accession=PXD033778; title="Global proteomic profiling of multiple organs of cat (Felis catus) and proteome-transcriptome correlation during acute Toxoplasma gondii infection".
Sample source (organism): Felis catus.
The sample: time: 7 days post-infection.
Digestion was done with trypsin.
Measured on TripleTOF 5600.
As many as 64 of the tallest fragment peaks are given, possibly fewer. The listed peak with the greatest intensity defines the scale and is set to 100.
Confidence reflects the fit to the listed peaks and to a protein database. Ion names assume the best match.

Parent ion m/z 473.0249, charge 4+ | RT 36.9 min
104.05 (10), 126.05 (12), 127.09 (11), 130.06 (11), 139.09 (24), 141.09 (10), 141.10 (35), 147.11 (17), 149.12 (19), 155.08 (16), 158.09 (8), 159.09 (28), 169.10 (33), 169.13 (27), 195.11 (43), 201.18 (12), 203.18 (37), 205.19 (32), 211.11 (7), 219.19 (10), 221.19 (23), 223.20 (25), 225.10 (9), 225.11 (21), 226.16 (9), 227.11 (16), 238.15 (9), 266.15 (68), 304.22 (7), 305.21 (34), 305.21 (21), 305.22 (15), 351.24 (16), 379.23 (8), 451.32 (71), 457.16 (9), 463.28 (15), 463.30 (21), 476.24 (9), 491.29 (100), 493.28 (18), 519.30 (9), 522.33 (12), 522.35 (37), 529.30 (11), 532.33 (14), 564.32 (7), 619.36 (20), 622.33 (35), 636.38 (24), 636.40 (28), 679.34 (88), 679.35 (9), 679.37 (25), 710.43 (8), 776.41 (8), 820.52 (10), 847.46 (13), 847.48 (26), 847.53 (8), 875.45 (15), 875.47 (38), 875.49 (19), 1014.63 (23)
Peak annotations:
104.05  Imm-M
159.09  Imm-W
266.15  internal-PPA
305.21  tag ion
451.32  y1
463.30  a1
491.29  b1
493.28  internal-PPAIN
522.35  y2
564.32  internal-PPAINA
619.36  y3-NH3
622.33  b2
636.40  y3
679.35  b3
776.41  b4
820.52  y5
875.47  b5
1014.63  y7
Putative IDs:
1) [+304.2054]-WMGPVPPAINAK[+304.2054] (99%)
Bonds covered: 9 of 11; Protein: Glutathione S-transferase kappa (GSTK1, A0ABI7Y9Q5); Organism: Felis catus; Precursor neutral mass: 1888.070 Da; Order not fixed by the main ion series: A8-I9